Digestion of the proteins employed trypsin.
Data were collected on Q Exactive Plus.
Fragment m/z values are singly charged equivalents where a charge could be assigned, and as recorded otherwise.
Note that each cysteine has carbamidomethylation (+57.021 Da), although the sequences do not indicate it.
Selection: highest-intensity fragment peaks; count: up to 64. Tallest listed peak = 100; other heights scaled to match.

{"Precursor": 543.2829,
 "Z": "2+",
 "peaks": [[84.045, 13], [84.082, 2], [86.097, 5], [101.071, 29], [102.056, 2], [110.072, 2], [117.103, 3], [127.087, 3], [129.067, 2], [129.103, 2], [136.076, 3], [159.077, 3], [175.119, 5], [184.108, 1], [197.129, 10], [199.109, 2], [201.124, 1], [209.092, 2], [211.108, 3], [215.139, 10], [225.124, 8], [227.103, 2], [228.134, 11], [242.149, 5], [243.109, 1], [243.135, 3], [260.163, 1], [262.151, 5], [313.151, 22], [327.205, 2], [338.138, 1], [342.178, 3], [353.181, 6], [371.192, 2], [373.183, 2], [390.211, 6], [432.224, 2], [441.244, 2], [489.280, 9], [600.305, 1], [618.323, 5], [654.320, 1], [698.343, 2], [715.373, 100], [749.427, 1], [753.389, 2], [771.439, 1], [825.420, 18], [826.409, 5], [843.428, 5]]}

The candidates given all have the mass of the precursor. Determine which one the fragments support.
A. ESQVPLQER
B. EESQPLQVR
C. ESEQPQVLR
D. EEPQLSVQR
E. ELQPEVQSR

(E)
Ion matches (b and y): 2 for A, 1 for B, 1 for C, 2 for D and 9 for E.

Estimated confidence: secure
Fragment matches:
y(1) 175.119
y(2) 262.151
y(3) 390.211
y(4) 489.280
y(5) 618.323
y(6) 715.373
y(7) 843.428
b(2) 243.135
b(3) 371.192
y(3)-17 373.183
y(5)-18 600.305
y(6)-17 698.343
y(7)-18 825.420
y(7)-17 826.409
b(2)-18 225.124
b(3)-18 353.181
a(1) 102.056
a(2) 215.139
int(PE-28) 199.109
int(PE-18) 209.092
int(PE) 227.103
int(VQ) 228.134
int(LQ) 242.149
immonium E-18 84.045
immonium L/I 86.097
immonium Q 101.071